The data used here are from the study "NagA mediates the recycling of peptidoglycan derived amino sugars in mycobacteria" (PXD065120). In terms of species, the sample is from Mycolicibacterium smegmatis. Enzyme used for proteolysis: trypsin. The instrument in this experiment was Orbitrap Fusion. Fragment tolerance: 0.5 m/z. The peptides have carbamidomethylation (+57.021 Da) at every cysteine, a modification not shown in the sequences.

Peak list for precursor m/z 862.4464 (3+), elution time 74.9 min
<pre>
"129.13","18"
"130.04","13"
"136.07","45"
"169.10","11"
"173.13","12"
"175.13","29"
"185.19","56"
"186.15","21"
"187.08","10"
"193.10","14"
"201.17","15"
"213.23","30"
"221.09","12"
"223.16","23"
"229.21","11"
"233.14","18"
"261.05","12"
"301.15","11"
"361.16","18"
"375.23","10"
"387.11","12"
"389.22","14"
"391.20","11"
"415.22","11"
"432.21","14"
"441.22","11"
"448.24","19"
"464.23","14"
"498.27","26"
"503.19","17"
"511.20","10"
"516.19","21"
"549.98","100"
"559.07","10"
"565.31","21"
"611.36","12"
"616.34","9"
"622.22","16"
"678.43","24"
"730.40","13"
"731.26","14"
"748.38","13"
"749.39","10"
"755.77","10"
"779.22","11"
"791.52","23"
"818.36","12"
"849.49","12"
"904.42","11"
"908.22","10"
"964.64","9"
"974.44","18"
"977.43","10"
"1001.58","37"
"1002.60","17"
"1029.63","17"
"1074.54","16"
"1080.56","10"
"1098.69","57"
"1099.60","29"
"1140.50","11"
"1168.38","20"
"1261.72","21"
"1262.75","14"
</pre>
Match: YSPYQNISADGKYPPILITTSTR
Match confidence: near certain
PTMs: none | Calculated monoisotopic mass: 2584.3173 Da | Precursor error: +0.0 ppm | Explained intensity: 45% | Source protein: Prolyl oligopeptidase family protein (MSMEG_0899, A0QQW4)
Assigned peaks:
<pre>
"129.13","18" ?
"130.04","13" ?
"136.07","45" imm Y
"169.10","11" ?
"173.13","12" ?
"175.13","29" y1
"185.19","56" ?
"186.15","21" ?
"187.08","10" ?
"193.10","14" ?
"201.17","15" ?
"213.23","30" ?
"221.09","12" ?
"223.16","23" a2
"229.21","11" ?
"233.14","18" b2-18
"261.05","12" ?
"301.15","11" ?
"361.16","18" ?
"375.23","10" ?
"387.11","12" ?
"389.22","14" ?
"391.20","11" ?
"415.22","11" ?
"432.21","14" ?
"441.22","11" ?
"448.24","19" ?
"464.23","14" y4
"498.27","26" ?
"503.19","17" ?
"511.20","10" b4
"516.19","21" ?
"549.98","100" y10^2
"559.07","10" ?
"565.31","21" y5
"611.36","12" ?
"616.34","9" ?
"622.22","16" b5-17
"678.43","24" y6
"730.40","13" ?
"731.26","14" ?
"748.38","13" ?
"749.39","10" ?
"755.77","10" ?
"779.22","11" ?
"791.52","23" y7
"818.36","12" ?
"849.49","12" ?
"904.42","11" y8
"908.22","10" ?
"964.64","9" ?
"974.44","18" ?
"977.43","10" ?
"1001.58","37" y9
"1002.60","17" y9 M+1
"1029.63","17" ?
"1074.54","16" ?
"1080.56","10" ?
"1098.69","57" y10
"1099.60","29" y10 M+1
"1140.50","11" ?
"1168.38","20" y21^2
"1261.72","21" y11
"1262.75","14" y11 M+1
</pre>